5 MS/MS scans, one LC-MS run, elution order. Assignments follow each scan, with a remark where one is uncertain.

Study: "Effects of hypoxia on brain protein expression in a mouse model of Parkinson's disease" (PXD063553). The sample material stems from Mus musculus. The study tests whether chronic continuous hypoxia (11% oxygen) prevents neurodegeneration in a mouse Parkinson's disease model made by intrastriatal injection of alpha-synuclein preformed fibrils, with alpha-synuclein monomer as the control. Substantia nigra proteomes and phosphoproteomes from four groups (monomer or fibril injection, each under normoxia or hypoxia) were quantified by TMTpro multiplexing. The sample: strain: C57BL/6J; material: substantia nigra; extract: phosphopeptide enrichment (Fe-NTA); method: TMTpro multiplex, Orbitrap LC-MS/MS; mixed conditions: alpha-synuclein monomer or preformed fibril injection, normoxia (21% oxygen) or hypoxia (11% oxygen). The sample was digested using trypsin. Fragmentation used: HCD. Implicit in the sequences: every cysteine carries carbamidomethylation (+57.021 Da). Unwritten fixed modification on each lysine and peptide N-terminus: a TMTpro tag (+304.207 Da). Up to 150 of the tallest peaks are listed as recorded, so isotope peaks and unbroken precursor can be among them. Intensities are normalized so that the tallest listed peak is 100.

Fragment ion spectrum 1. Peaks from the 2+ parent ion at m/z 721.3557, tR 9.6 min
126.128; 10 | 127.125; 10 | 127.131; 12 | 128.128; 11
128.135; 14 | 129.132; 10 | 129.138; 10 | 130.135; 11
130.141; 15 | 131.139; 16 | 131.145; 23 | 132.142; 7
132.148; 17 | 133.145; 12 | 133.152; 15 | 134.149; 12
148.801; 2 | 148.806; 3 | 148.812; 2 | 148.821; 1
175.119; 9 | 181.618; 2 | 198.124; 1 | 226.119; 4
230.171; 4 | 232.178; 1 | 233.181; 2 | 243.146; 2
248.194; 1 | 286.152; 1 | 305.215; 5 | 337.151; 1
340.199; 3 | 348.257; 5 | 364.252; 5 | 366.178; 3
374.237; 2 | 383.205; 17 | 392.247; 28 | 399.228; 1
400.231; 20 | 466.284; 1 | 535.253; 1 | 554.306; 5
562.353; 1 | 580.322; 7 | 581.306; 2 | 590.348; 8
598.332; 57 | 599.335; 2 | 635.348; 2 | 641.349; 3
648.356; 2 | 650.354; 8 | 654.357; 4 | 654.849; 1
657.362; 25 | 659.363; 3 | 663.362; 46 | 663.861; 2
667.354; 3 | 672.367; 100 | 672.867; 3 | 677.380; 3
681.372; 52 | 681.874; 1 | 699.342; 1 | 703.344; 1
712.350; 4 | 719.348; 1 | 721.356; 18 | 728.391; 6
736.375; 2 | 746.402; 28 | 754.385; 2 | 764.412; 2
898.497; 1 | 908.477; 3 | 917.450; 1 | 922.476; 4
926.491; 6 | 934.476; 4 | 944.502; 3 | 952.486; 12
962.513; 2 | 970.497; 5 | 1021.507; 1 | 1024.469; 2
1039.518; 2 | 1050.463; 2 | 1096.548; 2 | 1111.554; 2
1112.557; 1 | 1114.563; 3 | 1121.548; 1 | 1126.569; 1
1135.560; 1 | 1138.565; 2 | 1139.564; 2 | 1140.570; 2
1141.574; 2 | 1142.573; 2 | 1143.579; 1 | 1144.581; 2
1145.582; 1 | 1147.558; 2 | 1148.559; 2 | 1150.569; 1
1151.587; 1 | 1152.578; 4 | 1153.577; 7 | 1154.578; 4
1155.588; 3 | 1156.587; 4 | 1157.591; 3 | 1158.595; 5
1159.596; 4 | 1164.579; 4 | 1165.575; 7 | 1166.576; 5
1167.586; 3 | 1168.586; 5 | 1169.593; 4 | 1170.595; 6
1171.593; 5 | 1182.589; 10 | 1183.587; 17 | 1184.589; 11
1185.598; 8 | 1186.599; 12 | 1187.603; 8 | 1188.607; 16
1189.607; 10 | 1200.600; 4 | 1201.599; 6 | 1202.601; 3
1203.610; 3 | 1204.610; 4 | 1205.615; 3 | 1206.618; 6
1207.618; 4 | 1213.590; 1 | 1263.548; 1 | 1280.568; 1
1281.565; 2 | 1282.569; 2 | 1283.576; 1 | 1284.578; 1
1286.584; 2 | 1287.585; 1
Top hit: SPTSS[+79.9663]PTPQR, high
Mods: phosphorylation on S5 | Elemental formula: C51[13C]7H98N15[15N]2O23P | Calculated mass: 1440.6935 Da | Matched intensity: 54% | Order not fixed by the main ion series: P2-T3, P6-T7, P8-Q9
Identified fragments: 126.128 [reporter ion] | 127.125 [reporter ion] | 127.131 [reporter ion] | 128.128 [reporter ion] | 128.135 [reporter ion] | 129.132 [reporter ion] | 129.138 [reporter ion] | 130.135 [reporter ion] | 130.141 [reporter ion] | 131.139 [reporter ion] | 131.145 [reporter ion] | 132.142 [reporter ion] | 132.148 [reporter ion] | 133.145 [reporter ion] | 133.152 [reporter ion] | 134.149 [reporter ion] | 175.119 [y1] | 198.124 [int PQ-CO] | 226.119 [int PQ] | 286.152 [y2-NH3] | 305.215 [cleaved tag] | 364.252 [a1] | 383.205 [y3-NH3] | 392.247 [b1] | 400.231 [y3] | 562.353 [a3] | 580.322 [y5-H2O] | 581.306 [y5-NH3] | 590.348 [b3] | 598.332 [y5] | 599.335 [y5 13C] | 667.354 [y6-H3PO4] | 672.367 [prec-H3PO4 2+] | 672.867 [prec-H3PO4 2+ 13C] | 677.380 [b4] | 712.350 [prec-H2O 2+] | 721.356 [prec 2+] | 746.402 [b5-H3PO4] | 754.385 [y7-H3PO4] | 944.502 [b7-H3PO4] | 952.486 [y9-H3PO4] | 1024.469 [b7-H2O] | 1050.463 [y9]

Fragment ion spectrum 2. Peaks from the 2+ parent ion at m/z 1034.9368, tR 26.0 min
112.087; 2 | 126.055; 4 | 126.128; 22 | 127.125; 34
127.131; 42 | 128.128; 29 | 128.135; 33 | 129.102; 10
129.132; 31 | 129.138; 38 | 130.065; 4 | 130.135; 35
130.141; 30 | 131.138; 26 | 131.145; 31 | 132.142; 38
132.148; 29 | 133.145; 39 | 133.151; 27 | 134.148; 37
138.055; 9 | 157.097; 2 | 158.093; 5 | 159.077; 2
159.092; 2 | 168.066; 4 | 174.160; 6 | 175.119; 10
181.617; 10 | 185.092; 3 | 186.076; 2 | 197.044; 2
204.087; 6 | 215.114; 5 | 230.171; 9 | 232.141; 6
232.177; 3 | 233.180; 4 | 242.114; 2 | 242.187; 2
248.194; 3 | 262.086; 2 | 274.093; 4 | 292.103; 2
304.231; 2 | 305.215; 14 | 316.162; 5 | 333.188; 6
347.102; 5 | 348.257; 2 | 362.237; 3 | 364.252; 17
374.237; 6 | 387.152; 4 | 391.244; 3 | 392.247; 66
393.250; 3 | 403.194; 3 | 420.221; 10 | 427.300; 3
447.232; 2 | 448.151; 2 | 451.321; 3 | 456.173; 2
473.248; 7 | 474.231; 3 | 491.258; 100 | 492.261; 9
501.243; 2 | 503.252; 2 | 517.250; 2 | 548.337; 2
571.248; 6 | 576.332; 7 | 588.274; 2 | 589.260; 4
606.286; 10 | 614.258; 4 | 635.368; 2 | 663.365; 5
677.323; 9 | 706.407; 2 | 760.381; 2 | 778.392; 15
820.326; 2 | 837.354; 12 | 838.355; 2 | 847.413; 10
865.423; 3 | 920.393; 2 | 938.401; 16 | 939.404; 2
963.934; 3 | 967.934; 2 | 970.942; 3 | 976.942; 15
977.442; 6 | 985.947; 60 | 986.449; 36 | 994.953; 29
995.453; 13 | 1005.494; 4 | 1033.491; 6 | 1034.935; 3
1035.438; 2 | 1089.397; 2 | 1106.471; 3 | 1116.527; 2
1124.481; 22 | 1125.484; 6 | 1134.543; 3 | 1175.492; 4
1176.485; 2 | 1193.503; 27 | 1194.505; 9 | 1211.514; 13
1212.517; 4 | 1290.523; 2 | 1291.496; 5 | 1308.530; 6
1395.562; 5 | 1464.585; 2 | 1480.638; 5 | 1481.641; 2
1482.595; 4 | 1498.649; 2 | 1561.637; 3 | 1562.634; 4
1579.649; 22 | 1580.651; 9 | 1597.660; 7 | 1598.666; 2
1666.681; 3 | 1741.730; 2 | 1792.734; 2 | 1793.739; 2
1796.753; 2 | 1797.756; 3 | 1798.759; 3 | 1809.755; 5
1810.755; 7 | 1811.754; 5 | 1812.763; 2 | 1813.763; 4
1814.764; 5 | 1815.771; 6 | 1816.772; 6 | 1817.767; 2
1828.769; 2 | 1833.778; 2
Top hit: SPSSDS[+79.9663]WTCADASTGR, high
Mods: phosphorylation on S6 | Elemental formula: C74[13C]7H127N22[15N]2O35PS | Calculated mass: 2067.8530 Da | Matched intensity: 78% | Order not fixed by the main ion series: P2-S3
Identified fragments: 112.087 [imm(R-NH3)] | 126.128 [reporter ion] | 127.125 [reporter ion] | 127.131 [reporter ion] | 128.128 [reporter ion] | 128.135 [reporter ion] | 129.132 [reporter ion] | 129.138 [reporter ion] | 130.135 [reporter ion] | 130.141 [reporter ion] | 131.138 [reporter ion] | 131.145 [reporter ion] | 132.142 [reporter ion] | 132.148 [reporter ion] | 133.145 [reporter ion] | 133.151 [reporter ion] | 134.148 [reporter ion] | 157.097 [int PS-CO] | 158.093 [y1-NH3] | 159.077 [int AS] | 159.092 [imm(W)] | 175.119 [y1] | 185.092 [int PS] | 215.114 [y2-NH3] | 232.141 [y2] | 262.086 [int TC] | 305.215 [cleaved tag] | 316.162 [y3-NH3] | 333.188 [y3] | 347.102 [int CAD] | 364.252 [a1] | 387.152 [int PSSD] | 392.247 [b1] | 393.250 [b1 13C] | 403.194 [y4-NH3] | 420.221 [y4] | 448.151 [int TCAD] | 473.248 [y5-H2O] | 474.231 [y5-NH3] | 491.258 [y5] | 492.261 [y5 13C] | 548.337 [a3] | 576.332 [b3] | 588.274 [y6-H2O] | 589.260 [y6-NH3] | 606.286 [y6] | 635.368 [a4] | 663.365 [b4] | 677.323 [y7] | 760.381 [b5-H2O] | 778.392 [b5] | 820.326 [y8-NH3] | 837.354 [y8] | 838.355 [y8 13C] | 847.413 [b6-H3PO4] | 920.393 [y9-H2O] | 938.401 [y9] | 939.404 [y9 13C] | 985.947 [prec-H3PO4 2+] | 986.449 [prec-H3PO4 2+ 13C] | 1034.935 [prec 2+] | 1035.438 [prec 2+ 13C] | 1106.471 [y10-H2O] | 1124.481 [y10] | 1125.484 [y10 13C] | 1134.543 [b8-H3PO4] | 1193.503 [y11-H3PO4] | 1194.505 [y11-H3PO4 13C] | 1308.530 [y12-H3PO4] | 1395.562 [y13-H3PO4] | 1480.638 [b11-H3PO4] | 1481.641 [b11-H3PO4 13C] | 1482.595 [y14-H3PO4] | 1579.649 [y15-H3PO4] | 1580.651 [y15-H3PO4 13C]

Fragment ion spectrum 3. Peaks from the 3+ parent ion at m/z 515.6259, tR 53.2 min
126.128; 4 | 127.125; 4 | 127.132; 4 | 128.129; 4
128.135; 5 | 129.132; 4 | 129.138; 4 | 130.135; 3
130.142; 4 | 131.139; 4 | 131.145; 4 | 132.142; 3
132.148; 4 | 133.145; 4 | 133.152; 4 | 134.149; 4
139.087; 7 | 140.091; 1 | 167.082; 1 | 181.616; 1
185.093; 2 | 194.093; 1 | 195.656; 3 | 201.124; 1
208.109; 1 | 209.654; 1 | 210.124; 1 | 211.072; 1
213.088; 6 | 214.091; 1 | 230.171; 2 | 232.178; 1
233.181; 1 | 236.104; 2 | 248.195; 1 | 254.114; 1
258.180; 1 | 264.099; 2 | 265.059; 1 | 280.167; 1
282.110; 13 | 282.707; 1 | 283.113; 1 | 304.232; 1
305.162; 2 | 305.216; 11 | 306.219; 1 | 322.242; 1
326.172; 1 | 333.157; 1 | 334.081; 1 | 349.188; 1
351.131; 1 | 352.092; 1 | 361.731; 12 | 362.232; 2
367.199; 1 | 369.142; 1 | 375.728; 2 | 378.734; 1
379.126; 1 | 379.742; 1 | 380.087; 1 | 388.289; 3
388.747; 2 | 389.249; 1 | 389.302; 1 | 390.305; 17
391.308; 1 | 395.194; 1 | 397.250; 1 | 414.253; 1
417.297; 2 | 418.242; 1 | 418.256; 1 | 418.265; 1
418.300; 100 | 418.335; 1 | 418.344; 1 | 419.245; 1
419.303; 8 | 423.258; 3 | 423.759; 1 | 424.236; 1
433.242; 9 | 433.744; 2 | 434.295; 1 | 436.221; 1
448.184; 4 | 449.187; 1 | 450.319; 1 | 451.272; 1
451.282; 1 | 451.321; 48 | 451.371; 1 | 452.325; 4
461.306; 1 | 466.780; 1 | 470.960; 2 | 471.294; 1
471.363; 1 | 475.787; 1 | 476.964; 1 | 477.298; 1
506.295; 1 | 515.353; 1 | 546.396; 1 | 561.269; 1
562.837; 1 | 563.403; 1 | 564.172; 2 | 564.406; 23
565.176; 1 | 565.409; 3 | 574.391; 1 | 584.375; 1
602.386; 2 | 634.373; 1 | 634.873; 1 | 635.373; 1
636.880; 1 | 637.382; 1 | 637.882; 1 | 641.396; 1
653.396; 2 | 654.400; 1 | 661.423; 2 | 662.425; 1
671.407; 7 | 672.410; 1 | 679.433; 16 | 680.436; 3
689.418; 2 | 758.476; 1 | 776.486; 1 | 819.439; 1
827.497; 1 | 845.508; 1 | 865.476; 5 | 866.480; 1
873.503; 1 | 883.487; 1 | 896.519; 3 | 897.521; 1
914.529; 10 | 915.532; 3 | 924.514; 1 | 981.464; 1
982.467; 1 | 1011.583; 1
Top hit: IPSS[+79.9663]PDLK, high
Mods: phosphorylation on S4 | Elemental formula: C54[13C]14H116N11[15N]4O22P | Calculated mass: 1543.8508 Da | Matched intensity: 71% | Order not fixed by the main ion series: P2-S3
Identified fragments: 126.128 [reporter ion] | 127.125 [reporter ion] | 127.132 [reporter ion] | 128.129 [reporter ion] | 128.135 [reporter ion] | 129.132 [reporter ion] | 129.138 [reporter ion] | 130.135 [reporter ion] | 130.142 [reporter ion] | 131.139 [reporter ion] | 131.145 [reporter ion] | 132.142 [reporter ion] | 132.148 [reporter ion] | 133.145 [reporter ion] | 133.152 [reporter ion] | 134.149 [reporter ion] | 167.082 [int PS-H2O] | 185.093 [int PS] | 213.088 [int PD] | 214.091 [int PD 13C] | 265.059 [int S[+79.9663]P] | 282.707 [y2 2+] | 305.216 [cleaved tag] | 306.219 [cleaved tag 13C] | 326.172 [int PDL] | 334.081 [int PSS[+79.9663]-H2O] | 352.092 [int PSS[+79.9663]] | 379.742 [y4-H2O 2+] | 380.087 [int S[+79.9663]PD] | 388.747 [y4 2+] | 389.249 [y4 2+ 13C] | 390.305 [a1] | 391.308 [a1 13C] | 418.300 [b1] | 423.258 [y5-H3PO4 2+] | 423.759 [y5-H3PO4 2+ 13C] | 434.295 [y1-NH3] | 451.321 [y1] | 452.325 [y1 13C] | 546.396 [y2-H2O] | 564.172 [int PSS[+79.9663]PD] | 564.406 [y2] | 565.176 [int PSS[+79.9663]PD 13C] | 565.409 [y2 13C] | 574.391 [a3] | 584.375 [b3-H2O] | 602.386 [b3] | 661.423 [y3-H2O] | 662.425 [y3-H2O 13C] | 671.407 [b4-H3PO4] | 672.410 [b4-H3PO4 13C] | 679.433 [y3] | 680.436 [y3 13C] | 758.476 [y4-H2O] | 776.486 [y4] | 845.508 [y5-H3PO4] | 883.487 [b6-H3PO4] | 981.464 [b6] | 982.467 [b6 13C]

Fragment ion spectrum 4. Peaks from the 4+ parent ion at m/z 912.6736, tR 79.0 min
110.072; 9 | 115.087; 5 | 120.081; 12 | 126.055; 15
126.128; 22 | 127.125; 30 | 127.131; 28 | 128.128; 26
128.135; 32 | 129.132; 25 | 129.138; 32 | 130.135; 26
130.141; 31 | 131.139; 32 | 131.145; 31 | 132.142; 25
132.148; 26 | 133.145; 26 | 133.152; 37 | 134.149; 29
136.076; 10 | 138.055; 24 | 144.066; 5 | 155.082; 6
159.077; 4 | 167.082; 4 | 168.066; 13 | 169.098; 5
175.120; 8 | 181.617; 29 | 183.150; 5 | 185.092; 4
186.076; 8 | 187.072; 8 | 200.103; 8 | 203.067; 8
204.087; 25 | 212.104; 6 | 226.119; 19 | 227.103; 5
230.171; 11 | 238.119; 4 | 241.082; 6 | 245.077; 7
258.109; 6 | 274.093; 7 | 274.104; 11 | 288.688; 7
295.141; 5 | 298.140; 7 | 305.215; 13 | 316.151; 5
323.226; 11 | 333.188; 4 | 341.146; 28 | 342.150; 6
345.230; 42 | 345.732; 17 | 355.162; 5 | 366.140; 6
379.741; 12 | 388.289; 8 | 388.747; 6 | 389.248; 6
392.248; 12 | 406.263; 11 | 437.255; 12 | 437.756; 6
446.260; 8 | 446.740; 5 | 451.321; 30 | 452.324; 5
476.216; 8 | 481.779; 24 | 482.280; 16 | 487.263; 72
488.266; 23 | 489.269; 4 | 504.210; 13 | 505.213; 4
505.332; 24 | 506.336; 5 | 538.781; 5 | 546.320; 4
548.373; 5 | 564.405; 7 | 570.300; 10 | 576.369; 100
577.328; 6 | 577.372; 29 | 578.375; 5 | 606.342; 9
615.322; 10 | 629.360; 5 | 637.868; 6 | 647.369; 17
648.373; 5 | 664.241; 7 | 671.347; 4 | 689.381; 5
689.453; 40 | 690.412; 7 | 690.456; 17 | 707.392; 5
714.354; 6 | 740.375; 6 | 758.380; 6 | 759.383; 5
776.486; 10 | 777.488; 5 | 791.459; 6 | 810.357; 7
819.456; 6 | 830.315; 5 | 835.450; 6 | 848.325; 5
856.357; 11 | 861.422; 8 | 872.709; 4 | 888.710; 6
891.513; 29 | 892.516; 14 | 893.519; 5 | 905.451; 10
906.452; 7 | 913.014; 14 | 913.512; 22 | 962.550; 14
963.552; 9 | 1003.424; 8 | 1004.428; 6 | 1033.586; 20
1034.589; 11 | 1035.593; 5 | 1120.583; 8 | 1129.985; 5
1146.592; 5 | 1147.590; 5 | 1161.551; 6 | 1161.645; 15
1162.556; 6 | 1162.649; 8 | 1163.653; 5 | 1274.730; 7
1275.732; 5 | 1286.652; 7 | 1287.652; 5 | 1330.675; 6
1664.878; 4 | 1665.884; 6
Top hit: TVAISDAAQLPQDYCTT[+79.9663]PGGTLFSTT[+79.9663]PGGTR, medium; or TVAISDAAQLPQDYCT[+79.9663]TPGGTLFSTT[+79.9663]PGGTR, very low; or TVAISDAAQLPQDY[+79.9663]CTTPGGTLFSTT[+79.9663]PGGTR, very low
Identified fragments (best match): 120.081 [imm(F)] | 126.128 [reporter ion] | 127.125 [reporter ion] | 127.131 [reporter ion] | 128.128 [reporter ion] | 128.135 [reporter ion] | 129.132 [reporter ion] | 129.138 [reporter ion] | 130.135 [reporter ion] | 130.141 [reporter ion] | 131.139 [reporter ion] | 131.145 [reporter ion] | 132.142 [reporter ion] | 132.148 [reporter ion] | 133.145 [reporter ion] | 133.152 [reporter ion] | 134.149 [reporter ion] | 136.076 [imm(Y)] | 175.120 [y1] | 212.104 [int PGG] | 258.109 [int DAA] | 274.104 [int SDA] | 298.140 [int ISD-H2O] | 305.215 [cleaved tag] | 316.151 [int ISD] | 333.188 [y3] | 341.146 [int PQD] | 342.150 [int PQD 13C] | 406.263 [b1] | 487.263 [y5] | 488.266 [y5 13C] | 489.269 [y5 13C2] | 504.210 [int PQDY] | 505.213 [int PQDY 13C] | 505.332 [b2] | 506.336 [b2 13C] | 548.373 [a3] | 570.300 [y6-H3PO4] | 576.369 [b3] | 577.372 [b3 13C] | 578.375 [b3 13C2] | 664.241 [int PQDYC] | 671.347 [y7-H3PO4] | 689.453 [b4] | 690.456 [b4 13C] | 758.380 [y8-H3PO4] | 759.383 [y8-H3PO4 13C] | 776.486 [b5] | 777.488 [b5 13C] | 856.357 [y8] | 891.513 [b6] | 892.516 [b6 13C] | 893.519 [b6 13C2] | 905.451 [y9-H3PO4] | 906.452 [y9-H3PO4 13C] | 962.550 [b7] | 963.552 [b7 13C] | 1003.424 [y9] | 1004.428 [y9 13C] | 1033.586 [b8] | 1034.589 [b8 13C] | 1035.593 [b8 13C2] | 1161.645 [b9] | 1162.649 [b9 13C] | 1163.653 [b9 13C2] | 1274.730 [b10] | 1275.732 [b10 13C] | 1330.675 [y14-H3PO4]

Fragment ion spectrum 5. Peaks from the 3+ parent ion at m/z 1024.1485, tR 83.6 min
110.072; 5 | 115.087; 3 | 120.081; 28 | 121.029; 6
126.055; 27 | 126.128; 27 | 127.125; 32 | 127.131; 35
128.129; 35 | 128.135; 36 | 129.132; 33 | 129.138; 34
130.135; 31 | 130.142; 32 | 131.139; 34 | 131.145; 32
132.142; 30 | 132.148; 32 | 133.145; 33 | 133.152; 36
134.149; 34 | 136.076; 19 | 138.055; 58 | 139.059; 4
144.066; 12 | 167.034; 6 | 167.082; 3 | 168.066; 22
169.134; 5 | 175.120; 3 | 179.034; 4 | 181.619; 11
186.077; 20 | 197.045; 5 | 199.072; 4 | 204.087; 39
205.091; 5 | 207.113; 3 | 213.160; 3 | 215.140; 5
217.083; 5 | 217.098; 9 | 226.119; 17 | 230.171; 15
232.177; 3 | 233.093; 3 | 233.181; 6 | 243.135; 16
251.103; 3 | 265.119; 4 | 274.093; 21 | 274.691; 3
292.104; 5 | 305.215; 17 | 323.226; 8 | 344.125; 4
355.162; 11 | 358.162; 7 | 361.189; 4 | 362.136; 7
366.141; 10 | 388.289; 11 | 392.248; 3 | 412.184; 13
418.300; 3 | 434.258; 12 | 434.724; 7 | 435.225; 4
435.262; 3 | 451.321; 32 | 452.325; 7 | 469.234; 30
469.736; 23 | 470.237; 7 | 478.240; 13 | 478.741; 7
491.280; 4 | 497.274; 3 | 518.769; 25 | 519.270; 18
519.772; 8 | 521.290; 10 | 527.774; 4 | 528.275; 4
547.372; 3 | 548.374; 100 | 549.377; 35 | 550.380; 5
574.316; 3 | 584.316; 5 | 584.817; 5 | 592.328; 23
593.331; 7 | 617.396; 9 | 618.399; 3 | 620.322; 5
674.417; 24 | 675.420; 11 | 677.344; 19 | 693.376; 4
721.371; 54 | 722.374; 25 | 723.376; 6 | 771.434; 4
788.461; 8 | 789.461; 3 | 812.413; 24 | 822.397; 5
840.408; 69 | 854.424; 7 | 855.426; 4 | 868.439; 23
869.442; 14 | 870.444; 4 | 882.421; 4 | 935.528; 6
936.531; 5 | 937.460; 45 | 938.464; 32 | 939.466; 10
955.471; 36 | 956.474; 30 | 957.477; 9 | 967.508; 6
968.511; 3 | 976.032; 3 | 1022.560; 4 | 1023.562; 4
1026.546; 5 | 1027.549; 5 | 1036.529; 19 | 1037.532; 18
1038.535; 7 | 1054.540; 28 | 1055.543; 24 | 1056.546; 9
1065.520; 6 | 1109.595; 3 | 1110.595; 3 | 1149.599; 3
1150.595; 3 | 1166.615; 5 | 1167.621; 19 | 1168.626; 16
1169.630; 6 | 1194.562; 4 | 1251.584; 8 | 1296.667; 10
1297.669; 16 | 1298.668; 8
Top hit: ESAEFSVLEYSEMGSSFNGS[+79.9663]PK, high
Mods: phosphorylation on S20 | Elemental formula: C119[13C]14H203N26[15N]4O48PS | Calculated mass: 3069.4175 Da | Matched intensity: 64% | Order not fixed by the main ion series: Y10-S20
Identified fragments: 120.081 [imm(F)] | 126.128 [reporter ion] | 127.125 [reporter ion] | 127.131 [reporter ion] | 128.129 [reporter ion] | 128.135 [reporter ion] | 129.132 [reporter ion] | 129.138 [reporter ion] | 130.135 [reporter ion] | 130.142 [reporter ion] | 131.139 [reporter ion] | 131.145 [reporter ion] | 132.142 [reporter ion] | 132.148 [reporter ion] | 133.145 [reporter ion] | 133.152 [reporter ion] | 134.149 [reporter ion] | 136.076 [imm(Y)] | 199.072 [int SE-H2O] | 213.160 [int VL] | 215.140 [int LE-CO] | 217.083 [int SE] | 233.093 [int YS-H2O] | 243.135 [int LE] | 251.103 [int YS] | 274.691 [y2 2+] | 305.215 [cleaved tag] | 434.258 [b1] | 435.262 [b1 13C] | 451.321 [y1] | 452.325 [y1 13C] | 521.290 [b2] | 548.374 [y2] | 549.377 [y2 13C] | 550.380 [y2 13C2] | 574.316 [b3-H2O] | 592.328 [b3] | 593.331 [b3 13C] | 617.396 [y3-H3PO4] | 618.399 [y3-H3PO4 13C] | 674.417 [y4-H3PO4] | 675.420 [y4-H3PO4 13C] | 693.376 [a4] | 721.371 [b4] | 722.374 [b4 13C] | 723.376 [b4 13C2] | 788.461 [y5-H3PO4] | 789.461 [y5-H3PO4 13C] | 868.439 [b5] | 869.442 [b5 13C] | 870.444 [b5 13C2] | 935.528 [y6-H3PO4] | 936.531 [y6-H3PO4 13C] | 937.460 [b6-H2O] | 938.464 [b6-H2O 13C] | 939.466 [b6-H2O 13C2] | 955.471 [b6] | 956.474 [b6 13C] | 957.477 [b6 13C2] | 1026.546 [a7] | 1027.549 [a7 13C] | 1036.529 [b7-H2O] | 1037.532 [b7-H2O 13C] | 1038.535 [b7-H2O 13C2] | 1054.540 [b7] | 1055.543 [b7 13C] | 1056.546 [b7 13C2] | 1109.595 [y8-H3PO4] | 1110.595 [y8-H3PO4 13C] | 1166.615 [y9-H3PO4] | 1167.621 [b8] | 1168.626 [b8 13C] | 1169.630 [b8 13C2] | 1296.667 [b9]